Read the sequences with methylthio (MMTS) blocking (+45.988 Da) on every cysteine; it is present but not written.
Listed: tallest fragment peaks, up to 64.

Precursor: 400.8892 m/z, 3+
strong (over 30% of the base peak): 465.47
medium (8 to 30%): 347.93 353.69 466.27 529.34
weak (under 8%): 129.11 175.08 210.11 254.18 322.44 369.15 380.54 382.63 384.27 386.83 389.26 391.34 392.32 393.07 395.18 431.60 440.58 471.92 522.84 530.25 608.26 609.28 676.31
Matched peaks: y1 = 175.08, y5 = 676.31, y7++ = 465.47, y8++ = 529.34, y8+++ = 353.69, b7++ = 440.58, prec-H2O+++ = 395.18
Candidate: [Acetyl]-TKPRPQEFR
ID confidence: 0.99
Other possibilities: none
Elemental formula: C53H85N17O15
Precursor mass error: +3.9 ppm
Explained intensity: 67%
Bond coverage: 5 of 8
Protein's organism: Bemisia tabaci

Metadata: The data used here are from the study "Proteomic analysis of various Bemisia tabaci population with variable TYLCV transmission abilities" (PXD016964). Sample: Bemisia tabaci. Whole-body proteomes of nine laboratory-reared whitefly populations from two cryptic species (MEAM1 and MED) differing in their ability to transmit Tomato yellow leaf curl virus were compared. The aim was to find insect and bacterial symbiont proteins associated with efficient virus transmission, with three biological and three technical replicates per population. Sample conditions: material: whole adult insects; medium: cotton seedlings. The protease here was trypsin. Data acquired on LTQ Orbitrap Velos. The fragment scans are low resolution (about ±0.5 m/z).